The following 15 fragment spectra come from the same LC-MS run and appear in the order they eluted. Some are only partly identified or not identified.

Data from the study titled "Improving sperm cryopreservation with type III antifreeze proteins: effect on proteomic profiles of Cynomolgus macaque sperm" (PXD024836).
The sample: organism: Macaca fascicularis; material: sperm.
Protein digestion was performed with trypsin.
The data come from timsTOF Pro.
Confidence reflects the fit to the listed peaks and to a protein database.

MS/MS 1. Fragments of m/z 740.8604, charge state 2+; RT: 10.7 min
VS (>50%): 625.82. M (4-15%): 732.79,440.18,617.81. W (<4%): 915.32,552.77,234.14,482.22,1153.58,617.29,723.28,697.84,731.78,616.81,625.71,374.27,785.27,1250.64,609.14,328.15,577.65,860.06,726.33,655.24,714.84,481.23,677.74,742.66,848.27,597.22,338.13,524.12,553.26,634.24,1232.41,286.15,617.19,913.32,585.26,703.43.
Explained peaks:
328.15	b3+
616.81	y11-H2O++
625.82	y11++
1153.58	y10+
1250.64	y11+
Assignment: TEPPSTNHEDILK
ID confidence: weak
Other contenders: none

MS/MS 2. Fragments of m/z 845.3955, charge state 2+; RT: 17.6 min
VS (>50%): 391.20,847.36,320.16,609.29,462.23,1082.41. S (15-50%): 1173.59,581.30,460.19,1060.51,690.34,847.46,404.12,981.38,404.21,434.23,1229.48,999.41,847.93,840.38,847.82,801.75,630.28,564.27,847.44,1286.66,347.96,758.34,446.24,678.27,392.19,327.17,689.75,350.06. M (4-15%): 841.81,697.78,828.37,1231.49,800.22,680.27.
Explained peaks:
404.12	b3+
630.28	b5+
758.34	b6+
1060.51	y9+
1173.59	y10+
1286.66	y11+
Assignment: DC[+57.0215]QILQSGVEC[+57.0215]RPK
ID confidence: strong
Other contenders: none
Mods: carbamidomethylation on C2 and carbamidomethylation on C11
Share of listed intensity explained: 13%
Bond coverage: 4 of 13
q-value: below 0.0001

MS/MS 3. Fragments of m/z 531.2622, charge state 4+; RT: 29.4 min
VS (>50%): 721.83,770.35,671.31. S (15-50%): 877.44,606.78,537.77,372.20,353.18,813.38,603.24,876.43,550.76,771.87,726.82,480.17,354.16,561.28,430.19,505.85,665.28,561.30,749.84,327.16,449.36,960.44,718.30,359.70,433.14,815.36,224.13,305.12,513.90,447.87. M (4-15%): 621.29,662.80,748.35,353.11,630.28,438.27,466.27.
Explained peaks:
224.13	b2-H2O+
353.18	b3-H2O+
354.16	b3-NH3+
447.87	y10+++
466.27	b4-H2O+
513.90	y12+++
603.24	y4+
606.78	y9++
662.80	y10-NH3++
671.31	y10++
721.83	y11++
770.35	y12++
813.38	y6+
876.43	y14++
Assignment: QLELVPTENERPIHMC[+57.0215]R
ID confidence: strong
Other contenders: none
Mods: carbamidomethylation on C16
Share of listed intensity explained: 48%
Bond coverage: 7 of 16
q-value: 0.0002

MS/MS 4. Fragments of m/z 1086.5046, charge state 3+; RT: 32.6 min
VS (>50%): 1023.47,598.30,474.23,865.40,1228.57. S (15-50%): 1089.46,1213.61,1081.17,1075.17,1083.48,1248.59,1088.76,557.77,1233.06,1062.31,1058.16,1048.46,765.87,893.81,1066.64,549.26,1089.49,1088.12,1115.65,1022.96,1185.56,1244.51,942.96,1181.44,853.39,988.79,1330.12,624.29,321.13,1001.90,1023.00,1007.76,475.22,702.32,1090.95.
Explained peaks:
474.23	y4+
549.26	b11-NH3++
557.77	b11++
598.30	b12-H2O++
624.29	y12++
765.87	y15++
1022.96	y20++
1213.61	b12+
Assignment: RPSVQIDSGSSVPSDQSPSVQIDSGSSVPSDR
ID confidence: weak
Other contenders: none

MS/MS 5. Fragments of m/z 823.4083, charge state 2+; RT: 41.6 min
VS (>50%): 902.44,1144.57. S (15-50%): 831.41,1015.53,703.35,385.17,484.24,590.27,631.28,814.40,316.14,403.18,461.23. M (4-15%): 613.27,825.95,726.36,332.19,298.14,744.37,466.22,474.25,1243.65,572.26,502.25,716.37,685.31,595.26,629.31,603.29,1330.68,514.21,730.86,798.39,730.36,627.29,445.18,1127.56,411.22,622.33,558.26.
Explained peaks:
298.14	b3-H2O+
316.14	b3+
332.19	y3+
385.17	b4-H2O+
403.18	b4+
461.23	y4+
474.25	a5+
484.24	b5-H2O+
502.25	b5+
572.26	y5-H2O+
590.27	y5+
603.29	a6+
613.27	b6-H2O+
622.33	y11++
631.28	b6+
703.35	y6+
716.37	a7+
726.36	b7-H2O+
730.36	y13++
730.86	y13++ M+1
744.37	b7+
814.40	precursor-H2O++
831.41	y7+
902.44	y8+
1015.53	y9+
1127.56	y10-NH3+
1144.57	y10+
1243.65	y11+
1330.68	y12+
Assignment: SVESVELAQLEENAK
ID confidence: very strong
Other contenders: none
Mods: none
Share of listed intensity explained: 88%
Bond coverage: 11 of 14
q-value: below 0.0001

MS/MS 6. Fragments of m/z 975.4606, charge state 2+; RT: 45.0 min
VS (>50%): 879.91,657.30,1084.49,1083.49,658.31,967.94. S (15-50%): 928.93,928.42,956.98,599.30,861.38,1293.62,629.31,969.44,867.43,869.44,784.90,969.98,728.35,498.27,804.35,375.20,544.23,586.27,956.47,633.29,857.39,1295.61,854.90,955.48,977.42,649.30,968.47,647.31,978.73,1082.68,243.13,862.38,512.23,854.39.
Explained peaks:
243.13	b2+
498.27	y4+
586.27	b5+
599.30	y5+
629.31	a6+
647.31	y11++
657.30	b6+
728.35	y6+
854.39	y15++
857.39	y7+
867.43	b8+
1083.49	y9+
1084.49	y9+ M+1
1293.62	y11+
Assignment: LELDDAPLPEEETPEPR
ID confidence: very strong
Other contenders: none
Mods: none
Share of listed intensity explained: 40%
Bond coverage: 8 of 16
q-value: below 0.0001

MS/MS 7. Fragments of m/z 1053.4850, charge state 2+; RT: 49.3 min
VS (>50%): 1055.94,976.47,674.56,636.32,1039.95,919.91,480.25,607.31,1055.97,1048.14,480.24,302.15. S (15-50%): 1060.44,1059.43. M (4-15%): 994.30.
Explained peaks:
302.15	b3+
480.25	y4+
1059.43	y9+
Assignment: GLMVYANQVASDM[+15.9949]MVSVM[+15.9949]K
ID confidence: very weak
Other contenders: GLMVYANQVASDMM[+15.9949]VSVM[+15.9949]K - very weak; GLMVYANQVASDM[+15.9949]M[+15.9949]VSVMK - very weak
The fragments leave the site open.

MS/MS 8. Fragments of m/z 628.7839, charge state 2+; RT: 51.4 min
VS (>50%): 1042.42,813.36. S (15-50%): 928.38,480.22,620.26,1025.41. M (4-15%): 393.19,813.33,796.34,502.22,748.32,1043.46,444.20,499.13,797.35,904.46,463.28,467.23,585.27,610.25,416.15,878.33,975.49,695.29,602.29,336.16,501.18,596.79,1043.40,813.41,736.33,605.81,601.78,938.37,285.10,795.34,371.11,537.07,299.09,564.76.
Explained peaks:
393.19	y3+
416.15	NDW internal
444.20	b4+
480.22	y4+
610.25	y5-NH3+
620.26	precursor-NH3++
796.34	y6-NH3+
813.36	y6+
928.38	y7+
1025.41	y8-NH3+
1042.42	y8+
Assignment: TLNDWFSSMR
ID confidence: very strong
Other contenders: none
Mods: none
Share of listed intensity explained: 65%
Bond coverage: 5 of 9
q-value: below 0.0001

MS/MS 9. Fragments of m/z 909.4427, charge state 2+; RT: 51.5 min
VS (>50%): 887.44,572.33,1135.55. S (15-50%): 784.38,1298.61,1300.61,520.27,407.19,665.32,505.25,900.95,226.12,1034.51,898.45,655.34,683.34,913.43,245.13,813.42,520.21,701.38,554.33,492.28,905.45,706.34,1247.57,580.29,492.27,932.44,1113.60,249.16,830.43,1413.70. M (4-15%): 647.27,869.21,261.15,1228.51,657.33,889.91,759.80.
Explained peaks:
226.12	b3-H2O+
261.15	y2+
407.19	b4+
492.28	a5+
520.27	b5+
554.33	y5-H2O+
572.33	y5+
655.34	a6+
665.32	b6-H2O+
683.34	b6+
701.38	y6+
706.34	y12++
784.38	b7+
830.43	y7+
887.44	y8+
900.95	precursor-NH3++
913.43	b8-H2O+
1034.51	y9+
1135.55	y10+
1298.61	y11+
Assignment: GSVYIYTFGEEPTLNK
ID confidence: very strong
Other contenders: none
Mods: none
Share of listed intensity explained: 65%
Bond coverage: 9 of 15
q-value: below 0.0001

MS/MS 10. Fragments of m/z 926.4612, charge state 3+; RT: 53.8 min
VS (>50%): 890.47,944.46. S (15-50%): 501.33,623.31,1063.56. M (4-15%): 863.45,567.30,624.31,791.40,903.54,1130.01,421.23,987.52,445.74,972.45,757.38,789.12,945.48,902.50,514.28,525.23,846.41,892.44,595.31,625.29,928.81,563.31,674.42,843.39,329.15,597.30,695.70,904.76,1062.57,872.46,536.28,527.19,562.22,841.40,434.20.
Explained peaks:
501.33	y4+
525.23	PPNTD internal
563.31	PPTPAV internal
567.30	y10++
595.31	a7+
623.31	b7+
624.31	y11-NH3++
791.40	b9+
872.46	b10-H2O+
890.47	b10+
944.46	y17++
987.52	b11+
1062.57	y9+
Assignment: AAQGPPTPAVPPNTDVMAC[+57.0215]TQTALLQK
ID confidence: strong
Other contenders: none
Mods: carbamidomethylation on C19
Share of listed intensity explained: 55%
Bond coverage: 7 of 26
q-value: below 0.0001

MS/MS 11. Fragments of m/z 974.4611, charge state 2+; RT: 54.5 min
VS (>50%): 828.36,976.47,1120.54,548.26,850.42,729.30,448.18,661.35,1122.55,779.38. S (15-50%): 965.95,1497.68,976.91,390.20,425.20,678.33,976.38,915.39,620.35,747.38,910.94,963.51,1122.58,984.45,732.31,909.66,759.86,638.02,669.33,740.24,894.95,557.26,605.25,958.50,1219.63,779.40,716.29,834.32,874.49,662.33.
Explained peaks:
390.20	y3+
548.26	y5+
661.35	y6+
729.30	b7+
828.36	b8+
915.39	b9+
965.95	precursor-NH3++
1120.54	y10+
1219.63	y11+
Assignment: NLADEDAVSC[+57.0215]LVLGTENK
ID confidence: strong
Other contenders: none
Mods: carbamidomethylation on C10
Share of listed intensity explained: 33%
Bond coverage: 6 of 17
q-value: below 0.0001

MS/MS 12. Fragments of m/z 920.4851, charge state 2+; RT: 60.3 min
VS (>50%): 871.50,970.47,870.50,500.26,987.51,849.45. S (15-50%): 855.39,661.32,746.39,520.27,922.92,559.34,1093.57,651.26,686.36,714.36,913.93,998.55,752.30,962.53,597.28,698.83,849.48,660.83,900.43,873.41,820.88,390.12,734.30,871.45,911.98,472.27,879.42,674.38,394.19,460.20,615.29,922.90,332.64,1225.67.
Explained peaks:
472.27	a5+
500.26	b5+
559.34	y5+
597.28	b6-H2O+
615.29	b6+
674.38	y6+
714.36	b7+
870.50	y8+
911.98	precursor-NH3++
970.47	b9+
998.55	y9+
1225.67	y11+
Assignment: TGDLLDVQQPVDLGTLR
ID confidence: strong
Other contenders: none
Mods: none
Share of listed intensity explained: 34%
Bond coverage: 7 of 16
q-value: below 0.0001

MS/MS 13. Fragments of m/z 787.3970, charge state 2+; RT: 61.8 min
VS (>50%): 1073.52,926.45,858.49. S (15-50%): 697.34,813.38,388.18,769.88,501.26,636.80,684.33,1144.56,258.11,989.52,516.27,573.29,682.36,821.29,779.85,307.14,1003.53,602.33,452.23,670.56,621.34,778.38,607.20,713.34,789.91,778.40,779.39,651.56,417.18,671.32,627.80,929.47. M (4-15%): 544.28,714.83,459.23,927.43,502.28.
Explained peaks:
388.18	TSQA internal
501.26	b5+
627.80	y11-H2O++
636.80	y11++
671.32	y12-H2O++
684.33	y6+
778.40	precursor-H2O++
813.38	y7+
926.45	y8+
1073.52	y9+
1144.56	y10+
Assignment: LTSQAFIETMFASK
ID confidence: strong
Other contenders: none
Mods: none
Share of listed intensity explained: 39%
Bond coverage: 6 of 13
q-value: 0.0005

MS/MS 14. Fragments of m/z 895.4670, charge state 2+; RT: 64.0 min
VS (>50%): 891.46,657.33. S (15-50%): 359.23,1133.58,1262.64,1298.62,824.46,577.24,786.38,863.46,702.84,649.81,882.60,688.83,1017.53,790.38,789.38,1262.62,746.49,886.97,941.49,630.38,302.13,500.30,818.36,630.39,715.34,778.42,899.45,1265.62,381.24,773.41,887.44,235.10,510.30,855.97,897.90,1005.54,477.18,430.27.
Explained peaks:
359.23	y3+
430.27	y4+
630.39	y6+
657.33	b6+
786.38	b7+
789.38	y14++
863.46	precursor-CH4SO++
891.46	y8+
899.45	b8+
1133.58	y10+
1262.64	y11+
Assignment: LVSEVEELNM[+15.9949]SLAALR
ID confidence: strong
Other contenders: none
Mods: oxidation on M10
Share of listed intensity explained: 40%
Bond coverage: 8 of 15
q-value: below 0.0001

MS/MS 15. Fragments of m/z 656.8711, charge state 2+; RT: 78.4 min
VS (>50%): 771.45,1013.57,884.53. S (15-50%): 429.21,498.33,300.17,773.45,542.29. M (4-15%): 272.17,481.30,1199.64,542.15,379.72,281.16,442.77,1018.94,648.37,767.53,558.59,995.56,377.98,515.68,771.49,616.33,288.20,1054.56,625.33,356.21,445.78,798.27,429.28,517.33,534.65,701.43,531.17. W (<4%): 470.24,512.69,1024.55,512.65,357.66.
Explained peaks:
272.17	a2+
288.20	y2+
300.17	b2+
429.21	b3+
442.77	y7++
481.30	y4-NH3+
498.33	y4+
542.29	b4+
771.45	y6+
884.53	y7+
995.56	y8-H2O+
1013.57	y8+
1199.64	y9+
Assignment: LWELLC[+57.0215]PLLR
ID confidence: very strong
Other contenders: none
Mods: carbamidomethylation on C6
Share of listed intensity explained: 75%
Bond coverage: 6 of 9
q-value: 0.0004